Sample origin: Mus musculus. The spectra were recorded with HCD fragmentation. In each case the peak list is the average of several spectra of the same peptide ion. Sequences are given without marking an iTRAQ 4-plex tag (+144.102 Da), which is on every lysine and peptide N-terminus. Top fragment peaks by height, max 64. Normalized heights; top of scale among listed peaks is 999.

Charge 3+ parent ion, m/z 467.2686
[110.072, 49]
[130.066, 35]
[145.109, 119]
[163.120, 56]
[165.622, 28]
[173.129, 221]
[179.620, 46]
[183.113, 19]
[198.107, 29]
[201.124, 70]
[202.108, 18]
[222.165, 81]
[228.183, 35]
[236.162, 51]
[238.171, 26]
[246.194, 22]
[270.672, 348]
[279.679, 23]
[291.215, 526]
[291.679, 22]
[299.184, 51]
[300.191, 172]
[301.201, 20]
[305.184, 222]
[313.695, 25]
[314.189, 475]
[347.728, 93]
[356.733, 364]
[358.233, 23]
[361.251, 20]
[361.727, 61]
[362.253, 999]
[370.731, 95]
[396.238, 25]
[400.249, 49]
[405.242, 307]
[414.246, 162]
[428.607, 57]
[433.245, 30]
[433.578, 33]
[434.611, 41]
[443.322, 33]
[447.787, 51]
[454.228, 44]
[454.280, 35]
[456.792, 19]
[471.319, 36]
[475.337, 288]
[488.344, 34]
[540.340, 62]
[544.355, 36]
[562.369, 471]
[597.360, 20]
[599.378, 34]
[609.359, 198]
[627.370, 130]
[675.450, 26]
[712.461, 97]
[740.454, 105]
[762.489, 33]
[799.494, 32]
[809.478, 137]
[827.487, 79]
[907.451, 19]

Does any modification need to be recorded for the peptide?
Yes, as follows: phosphorylation on S4.

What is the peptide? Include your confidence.
RGLS(ph)SLSLAK - 0.90; or RGLSS(ph)LSLAK - 0.05

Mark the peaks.
145.11 is intact tag, 173.13 is SL-CO internal, 179.62 is b(2)^2, 183.11 is SL-H2O internal, 201.12 is SL internal, 236.16 is b(3)^2, 238.17 is y(3)^2, 270.67 is b(4)-H3PO4^2, 291.22 is y(1), 314.19 is b(5)-H3PO4^2, 358.23 is b(2), 362.25 is y(2), 370.73 is b(6)-H3PO4^2, 414.25 is b(7)-H3PO4^2, 434.61 is precursor-H3PO4^3, 443.32 is a(3), 454.23 is b(7)-H2O^2, 471.32 is b(3), 475.34 is y(3), 540.34 is b(4)-H3PO4, 544.36 is y(4)-H2O, 562.37 is y(4), 627.37 is b(5)-H3PO4, 675.45 is y(5), 740.45 is b(6)-H3PO4, 762.49 is y(6), 827.49 is b(7)-H3PO4, 907.45 is b(7)-H2O

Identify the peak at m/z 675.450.
What appears at m/z 675.450 is y(5), namely the last 5 residues (LSLAK), charge 1+.

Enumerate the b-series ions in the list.
b2 and b3.

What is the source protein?
Rho guanine nucleotide exchange factor 2 (Arhgef2, Q60875), residues 139 to 148.

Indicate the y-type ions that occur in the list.
y1, y2, y3, y4, y5 and y6.